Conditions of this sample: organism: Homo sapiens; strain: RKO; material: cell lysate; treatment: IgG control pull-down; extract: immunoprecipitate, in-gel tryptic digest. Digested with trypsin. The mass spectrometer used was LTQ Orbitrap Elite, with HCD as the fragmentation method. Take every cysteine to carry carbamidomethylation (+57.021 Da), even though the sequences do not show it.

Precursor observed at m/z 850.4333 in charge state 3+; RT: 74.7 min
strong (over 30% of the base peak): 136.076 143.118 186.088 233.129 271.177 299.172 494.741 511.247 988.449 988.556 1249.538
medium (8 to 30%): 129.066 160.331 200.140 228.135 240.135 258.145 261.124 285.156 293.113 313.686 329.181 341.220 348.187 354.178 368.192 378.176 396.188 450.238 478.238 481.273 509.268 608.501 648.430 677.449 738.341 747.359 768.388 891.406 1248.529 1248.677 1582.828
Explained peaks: [(348.187, "y4"), (511.247, "y5 +Y"), (747.359, "y7 +HV"), (891.406, "y9 +GS"), (988.449, "y10 +P"), (494.741, "y10²⁺"), (129.066, "b2 +GA"), (186.088, "b3 +G"), (299.172, "b4 +I"), (509.268, "b6-NH3"), (271.177, "a4"), (240.135, "int. LGS-H2O"), (258.145, "int. LGS"), (285.156, "int. NLG"), (329.181, "int. GSIA"), (341.220, "int. IIN"), (478.238, "int. PGSHV"), (136.076, "Imm-Y")]
Top candidate: GAGIINLGSIAGNYPYPGSHVYGGSK [highly likely, 90%]
Calculated mass: 2548.2710 Da; Explained intensity: 54%; Backbone bonds with an ion: 8 of 25; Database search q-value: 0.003; Measured neutral mass: 2548.278 Da; Residues the ladder does not order: G1-A2, I5-Y16, G18-S19, H20-V21, G23-K26